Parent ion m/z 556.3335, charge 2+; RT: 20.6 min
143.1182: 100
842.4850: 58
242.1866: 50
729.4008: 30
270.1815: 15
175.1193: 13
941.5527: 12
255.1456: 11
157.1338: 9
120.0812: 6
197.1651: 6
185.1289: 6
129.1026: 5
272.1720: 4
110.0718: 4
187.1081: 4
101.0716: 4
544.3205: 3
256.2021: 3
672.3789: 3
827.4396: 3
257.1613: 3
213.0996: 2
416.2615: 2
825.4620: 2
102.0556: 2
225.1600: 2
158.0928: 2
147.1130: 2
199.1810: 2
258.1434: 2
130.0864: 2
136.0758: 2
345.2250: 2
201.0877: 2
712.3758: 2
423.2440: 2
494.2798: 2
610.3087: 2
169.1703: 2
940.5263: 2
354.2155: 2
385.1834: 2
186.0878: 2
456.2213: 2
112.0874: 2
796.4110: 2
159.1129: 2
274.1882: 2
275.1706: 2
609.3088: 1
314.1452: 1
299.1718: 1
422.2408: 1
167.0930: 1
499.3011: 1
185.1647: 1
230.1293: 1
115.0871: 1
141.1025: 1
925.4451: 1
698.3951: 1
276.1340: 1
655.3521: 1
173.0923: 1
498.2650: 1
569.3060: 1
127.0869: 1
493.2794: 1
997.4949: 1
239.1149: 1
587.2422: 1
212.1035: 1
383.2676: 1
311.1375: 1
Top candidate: [Carbamidomethyl]-IVIGQQAAVR (0.85)
Modifications: carbamidomethylation on the N-terminus | Chemical formula: C48H86N16O14 | Calculated mass: 1110.6509 Da | Error: +1.4 ppm | Cleavages seen: 9 of 9 | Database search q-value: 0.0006 | Residues the ladder does not order: none
Fragment annotation:
m/z 101.07: imm. Q
m/z 112.09: imm. R-NH3
m/z 143.12: a1
m/z 158.09: y1-NH3
m/z 175.12: y1
m/z 186.09: GQ internal
m/z 242.19: a2
m/z 257.16: y2-NH3
m/z 270.18: b2
m/z 274.19: y2
m/z 299.17: IGQ internal
m/z 314.15: GQQ internal
m/z 345.23: y3
m/z 383.27: b3
m/z 385.18: GQQA internal
m/z 416.26: y4
m/z 544.32: y5
m/z 655.35: y6-NH3
m/z 672.38: y6
m/z 712.38: y7-NH3
m/z 729.40: y7
m/z 825.46: y8-NH3
m/z 842.49: y8
m/z 941.55: y9

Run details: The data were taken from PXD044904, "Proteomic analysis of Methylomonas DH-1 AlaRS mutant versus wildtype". Sample species: Methylomonas sp. Sample conditions: strain: DH-1; material: cells; medium: nitrate mineral salts medium with 20% methane. Digestion protease: trypsin. Instrument: Q Exactive Plus (fragmentation by HCD).